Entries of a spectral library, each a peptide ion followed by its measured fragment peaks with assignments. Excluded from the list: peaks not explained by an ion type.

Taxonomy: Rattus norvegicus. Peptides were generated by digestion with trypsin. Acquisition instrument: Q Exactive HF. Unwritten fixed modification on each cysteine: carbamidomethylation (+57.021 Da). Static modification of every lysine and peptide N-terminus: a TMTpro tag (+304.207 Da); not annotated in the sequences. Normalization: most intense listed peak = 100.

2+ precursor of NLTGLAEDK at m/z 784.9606
1568.916 | 100% = p; 451.320 | 21% = y1; 1118.602 | 14% = b8; 803.495 | 13% = b5; 419.258 | 12% = b1; 766.428 | 12% = y4
936.533 | 11% = y6; 1037.581 | 10% = y7; 633.390 | 9% = b3; 532.342 | 9% = b2; 305.215 | 9% = intact tag; 874.532 | 9% = b6
690.411 | 8% = b4; 695.390 | 8% = y3; 566.347 | 7% = y2; 1003.576 | 7% = b7; 1150.666 | 5% = y8; 775.500 | 5% = a5
504.347 | 4% = a2; 775.957 | 3% = p-H2O 2+; 879.514 | 3% = y5
Confidence in the match: confident